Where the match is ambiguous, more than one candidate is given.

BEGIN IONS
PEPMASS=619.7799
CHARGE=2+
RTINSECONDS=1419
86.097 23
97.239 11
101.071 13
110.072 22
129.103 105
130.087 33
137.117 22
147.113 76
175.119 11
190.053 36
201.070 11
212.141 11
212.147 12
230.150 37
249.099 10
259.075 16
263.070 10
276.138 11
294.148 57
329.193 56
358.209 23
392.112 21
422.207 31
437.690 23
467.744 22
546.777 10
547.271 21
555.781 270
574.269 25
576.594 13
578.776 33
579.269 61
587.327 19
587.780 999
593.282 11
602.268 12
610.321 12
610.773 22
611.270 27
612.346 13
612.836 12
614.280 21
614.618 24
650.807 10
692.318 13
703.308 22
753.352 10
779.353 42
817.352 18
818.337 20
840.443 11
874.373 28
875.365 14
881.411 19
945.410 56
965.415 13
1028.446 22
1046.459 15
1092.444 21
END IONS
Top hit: (+42.01)-M(+15.99)DRELNGAM(+15.99)K - high
Mods: acetylation on the N-terminus, oxidation on M1 and oxidation on M9
Monoisotopic mass: 1237.5431 Da
Mass error: +1.7 ppm
Intensity explained: 65%
Cleavages seen: 7 of 9
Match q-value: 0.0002
Protein match: Phosphotransferase (Hex-A, Q9W330)
Precursor neutral mass: 1237.545 Da
Residues whose order the peaks leave open: R3-L5
Peaks accounted for:
| m/z | ion |
|---|---|
| 86.097 | imm. L/I |
| 129.103 | y(1)-H2O |
| 130.087 | y(1)-NH3 |
| 147.113 | y(1) |
| 190.053 | b(1) |
| 230.150 | y(2)-CH4SO |
| 276.138 | y(2)-H2O |
| 294.148 | y(2) |
| 358.209 | y(4)-CH4SO |
| 422.207 | y(4) |
| 437.690 | b(7)++ |
| 467.744 | y(8)++ |
| 587.780 | prec-CH4SO++ |
| 610.773 | prec-H2O++ |
| 611.270 | prec-NH3++ |
| 703.308 | b(5) |
| 753.352 | b(6)-CH4SO |
| 817.352 | b(6) |
| 874.373 | b(7) |
| 881.411 | b(8)-CH4SO |
| 945.410 | b(8) |
| 1028.446 | b(9)-CH4SO |
| 1092.444 | b(9) |

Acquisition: Source species: Drosophila melanogaster. Sample conditions: strain: S2R+; material: cells; silac mix: Hakai knockdown (heavy) vs lacZ control knockdown (light), forward. Protein cleavage by trypsin. Fragmentation by HCD; spectra measured on Q Exactive Plus.